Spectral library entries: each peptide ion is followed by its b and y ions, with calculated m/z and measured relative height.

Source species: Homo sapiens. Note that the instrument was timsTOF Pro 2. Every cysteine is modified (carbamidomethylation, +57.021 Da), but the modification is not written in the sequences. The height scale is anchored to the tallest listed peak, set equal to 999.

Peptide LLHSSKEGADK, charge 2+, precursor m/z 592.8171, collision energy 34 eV
<peaks>
262.140  16 (y2)
390.198  199 (y4)
451.266  356 (b4)
538.298  213 (b5)
734.368  16 (y7)
923.495  100 (b9)
958.459  76 (y9)
1038.521  180 (b10)
1071.543  999 (y10)
</peaks>

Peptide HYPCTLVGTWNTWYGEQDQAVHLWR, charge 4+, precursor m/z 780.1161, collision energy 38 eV
<peaks>
279.610  320 (b4(2+))
301.130  428 (b2)
355.708  428 (y5(2+))
361.198  428 (y2)
436.210  388 (b7(2+))
464.721  370 (b8(2+))
474.282  539 (y3)
515.245  302 (b9(2+))
558.213  277 (b4)
576.799  183 (y9(2+))
611.341  615 (y4)
641.320  381 (y10(2+))
659.261  205 (b5)
669.831  417 (y11(2+))
710.410  496 (y5)
715.830  270 (b12(2+))
751.363  607 (y12(2+))
772.345  999 (b6)
781.447  190 (y6)
844.402  417 (y13(2+))
871.413  410 (b7)
890.401  528 (b14(2+))
894.926  194 (y14(2+))
909.505  190 (y7)
928.435  151 (b8)
951.948  320 (y15(2+))
1024.532  251 (y8)
1029.482  356 (b9)
1044.987  190 (y16(2+))
1095.511  334 (y17(2+))
1124.022  352 (y18(2+))
1152.591  406 (y9)
1173.556  122 (y19(2+))
1215.562  79 (b10)
1281.633  234 (y10)
1329.604  212 (b11)
1338.655  262 (y11)
1430.652  205 (b12)
1501.718  208 (y12)
1687.798  176 (y13)
</peaks>

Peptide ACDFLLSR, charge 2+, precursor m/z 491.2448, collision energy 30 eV
<peaks>
262.151  513 (y2)
347.102  343 (b3)
375.235  30 (y3)
488.319  390 (y4)
635.388  962 (y5)
750.414  999 (y6)
910.445  163 (y7)
</peaks>

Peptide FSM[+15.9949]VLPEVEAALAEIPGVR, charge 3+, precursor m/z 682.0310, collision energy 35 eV
<peaks>
428.262  708 (y4)
481.212  726 (b4)
670.388  318 (y6)
741.425  799 (y7)
820.391  490 (b7)
854.509  736 (y8)
919.459  336 (b8)
925.547  490 (y9)
996.584  345 (y10)
1190.576  999 (b11)
</peaks>

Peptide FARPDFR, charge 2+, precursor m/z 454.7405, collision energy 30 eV
<peaks>
322.187  999 (y2)
375.214  819 (b3)
472.267  837 (b4)
534.267  540 (y4)
587.294  738 (b5)
</peaks>

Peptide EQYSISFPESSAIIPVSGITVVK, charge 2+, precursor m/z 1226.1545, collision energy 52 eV
<peaks>
345.250  793 (y3)
421.172  382 (b3)
446.297  637 (y4)
616.403  617 (y6)
621.288  304 (b5)
703.435  901 (y7)
708.320  480 (b6)
802.503  862 (y8)
855.388  568 (b7)
899.556  999 (y9)
1012.640  392 (y10)
1196.761  793 (y12)
1255.548  500 (b11)
1283.793  294 (y13)
1552.753  500 (b14)
1596.921  842 (y16)
</peaks>

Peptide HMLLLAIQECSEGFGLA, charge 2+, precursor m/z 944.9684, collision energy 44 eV
<peaks>
382.191  530 (b3)
464.250  209 (y5)
495.275  39 (b4)
593.293  360 (y6)
608.359  556 (b5)
679.396  999 (b6)
680.325  365 (y7)
792.480  404 (b7)
840.356  91 (y8)
920.539  239 (b8)
969.398  204 (y9)
1049.581  495 (b9)
1097.457  204 (y10)
1209.612  534 (b10)
1296.644  235 (b11)
1482.708  78 (b13)
1629.776  169 (b14)
</peaks>

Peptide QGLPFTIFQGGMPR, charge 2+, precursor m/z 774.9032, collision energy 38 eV
<peaks>
299.171  842 (b3)
517.255  999 (y5)
543.293  472 (b5)
644.340  250 (b6)
645.314  398 (y6)
792.382  934 (y7)
904.493  194 (b8)
905.466  601 (y8)
1006.514  490 (y9)
1032.551  361 (b9)
1146.594  518 (b11)
1153.582  342 (y10)
1250.635  943 (y11)
</peaks>